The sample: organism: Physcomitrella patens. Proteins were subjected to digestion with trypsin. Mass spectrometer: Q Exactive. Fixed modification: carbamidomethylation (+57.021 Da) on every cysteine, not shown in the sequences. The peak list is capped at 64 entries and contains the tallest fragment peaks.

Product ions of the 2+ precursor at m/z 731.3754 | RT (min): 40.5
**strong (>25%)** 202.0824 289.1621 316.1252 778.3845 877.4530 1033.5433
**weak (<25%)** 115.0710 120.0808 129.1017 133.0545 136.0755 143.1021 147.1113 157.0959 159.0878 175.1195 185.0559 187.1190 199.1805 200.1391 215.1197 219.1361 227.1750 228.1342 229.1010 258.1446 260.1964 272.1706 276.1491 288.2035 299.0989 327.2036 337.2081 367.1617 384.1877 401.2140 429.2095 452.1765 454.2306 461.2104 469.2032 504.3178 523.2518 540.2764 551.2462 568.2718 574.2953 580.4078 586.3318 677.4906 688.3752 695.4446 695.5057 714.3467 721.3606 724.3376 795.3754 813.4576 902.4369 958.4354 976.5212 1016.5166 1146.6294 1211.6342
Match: SNNIGVVGFLGDNR, 99%
PTMs: none; Monoisotopic mass: 1460.7372 Da; Error: -0.6 ppm; Intensity explained: 66%; Cleavages seen: 11 of 13; Protein match: Helicase ATP-binding domain-containing protein (LOC112282469, A0A2K1KLE9); Position in protein: 933-946; Measured neutral mass: 1460.736 Da; Residues whose order the peaks leave open: S1-N2, G11-D12
Peak labels:
m/z 120.08: Imm-F
m/z 129.10: int(GV-CO)
m/z 157.10: int(GV)
m/z 175.12: y1
m/z 185.06: b2-NH3
m/z 200.14: int(NI-CO)
m/z 202.08: b2
m/z 228.13: int(NI)
m/z 289.16: y2
m/z 299.10: b3-NH3
m/z 316.13: b3
m/z 401.21: a4
m/z 429.21: b4
m/z 461.21: y4
m/z 469.20: b5-NH3
m/z 568.27: b6-NH3
m/z 574.30: y5
m/z 721.36: y6
m/z 778.38: y7
m/z 877.45: y8
m/z 976.52: y9
m/z 1016.52: y10-NH3
m/z 1033.54: y10
m/z 1146.63: y11